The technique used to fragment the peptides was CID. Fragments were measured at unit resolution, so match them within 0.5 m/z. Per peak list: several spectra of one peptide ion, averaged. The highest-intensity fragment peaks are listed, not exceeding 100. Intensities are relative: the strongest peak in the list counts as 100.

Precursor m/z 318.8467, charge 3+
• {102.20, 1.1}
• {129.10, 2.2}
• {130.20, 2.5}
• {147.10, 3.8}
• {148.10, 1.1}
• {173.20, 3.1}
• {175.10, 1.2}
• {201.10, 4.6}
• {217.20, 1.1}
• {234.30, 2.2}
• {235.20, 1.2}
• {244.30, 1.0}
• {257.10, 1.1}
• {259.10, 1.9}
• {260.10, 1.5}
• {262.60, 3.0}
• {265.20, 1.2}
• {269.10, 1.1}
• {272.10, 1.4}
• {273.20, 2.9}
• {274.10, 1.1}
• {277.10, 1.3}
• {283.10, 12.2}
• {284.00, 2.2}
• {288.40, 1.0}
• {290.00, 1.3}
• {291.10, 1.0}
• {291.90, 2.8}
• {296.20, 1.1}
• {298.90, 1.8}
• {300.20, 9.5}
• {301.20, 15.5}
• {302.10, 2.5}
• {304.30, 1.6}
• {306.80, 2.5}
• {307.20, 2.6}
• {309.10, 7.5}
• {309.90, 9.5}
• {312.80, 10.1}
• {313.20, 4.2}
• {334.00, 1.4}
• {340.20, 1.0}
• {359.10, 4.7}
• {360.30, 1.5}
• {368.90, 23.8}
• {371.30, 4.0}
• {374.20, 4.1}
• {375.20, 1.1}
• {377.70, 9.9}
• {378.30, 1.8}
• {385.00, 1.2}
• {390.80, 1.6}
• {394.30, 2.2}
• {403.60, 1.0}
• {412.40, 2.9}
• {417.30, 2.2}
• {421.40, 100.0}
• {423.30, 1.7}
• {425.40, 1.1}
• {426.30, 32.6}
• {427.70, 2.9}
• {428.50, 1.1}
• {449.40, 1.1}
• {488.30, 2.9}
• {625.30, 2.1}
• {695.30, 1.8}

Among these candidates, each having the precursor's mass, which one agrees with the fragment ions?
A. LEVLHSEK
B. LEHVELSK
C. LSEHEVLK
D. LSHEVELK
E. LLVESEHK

C, LSEHEVLK. b and y ion matches: 5 for A, 5 for B, 14 for C, 12 for D and 3 for E.

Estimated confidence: 99%
What each peak is:
- 421.40: y7²⁺
- 368.90: y6-H2O²⁺
- 377.70: y6²⁺
- 201.10: b2
- 147.10: y1
- 173.20: a2
- 488.30: y4
- 234.30: b4²⁺
- 129.10: y1-H2O
- 625.30: y5